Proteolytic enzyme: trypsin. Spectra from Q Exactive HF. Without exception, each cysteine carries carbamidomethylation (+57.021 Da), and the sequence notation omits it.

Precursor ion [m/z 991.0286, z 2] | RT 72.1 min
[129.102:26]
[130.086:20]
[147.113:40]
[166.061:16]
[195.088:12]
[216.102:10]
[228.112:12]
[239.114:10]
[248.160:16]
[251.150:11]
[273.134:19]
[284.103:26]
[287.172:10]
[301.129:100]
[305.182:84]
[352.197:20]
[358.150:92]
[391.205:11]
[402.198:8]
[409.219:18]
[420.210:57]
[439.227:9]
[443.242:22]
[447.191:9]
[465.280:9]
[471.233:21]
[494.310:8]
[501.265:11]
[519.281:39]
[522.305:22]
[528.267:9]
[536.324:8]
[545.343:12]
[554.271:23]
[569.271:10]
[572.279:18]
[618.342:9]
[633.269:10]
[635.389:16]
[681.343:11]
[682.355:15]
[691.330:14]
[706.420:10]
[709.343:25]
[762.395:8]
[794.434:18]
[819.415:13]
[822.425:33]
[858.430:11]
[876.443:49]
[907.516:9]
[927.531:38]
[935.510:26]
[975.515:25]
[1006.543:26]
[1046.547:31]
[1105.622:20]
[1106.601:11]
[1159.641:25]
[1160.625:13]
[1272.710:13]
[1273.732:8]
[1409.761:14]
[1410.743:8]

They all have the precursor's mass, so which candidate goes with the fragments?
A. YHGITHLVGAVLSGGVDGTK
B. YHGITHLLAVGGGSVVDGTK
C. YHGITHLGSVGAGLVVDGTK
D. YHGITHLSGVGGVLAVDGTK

Result: B, YHGITHLLAVGGGSVVDGTK. Tally of matched b and y ions: 14 for A, 24 for B, 16 for C and 14 for D.

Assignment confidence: very high
Ion assignments:
301.129 b2
358.150 b3
305.182 y3
420.210 y4
876.443 y10
147.113 y1
519.281 y5
822.425 b7
1046.547 y12
129.102 y1-H2O
935.510 b8
1006.543 b9
1159.641 y13
709.343 b6
975.515 y11
554.271 b5-H2O
443.242 a4
471.233 b4
130.086 y1-NH3
352.197 int ITH
1105.622 b10
273.134 a2
572.279 b5
409.219 int HGIT
794.434 a7
248.160 y2
682.355 b14^2
691.330 b6-H2O
1409.761 y15
819.415 y9
1272.710 y14
195.088 int HG
681.343 a6
858.430 y10-H2O
251.150 int HL
501.265 y5-H2O
239.114 int TH
287.172 y3-H2O
465.280 int ITHL
618.342 y6
907.516 a8
762.395 y8
402.198 y4-H2O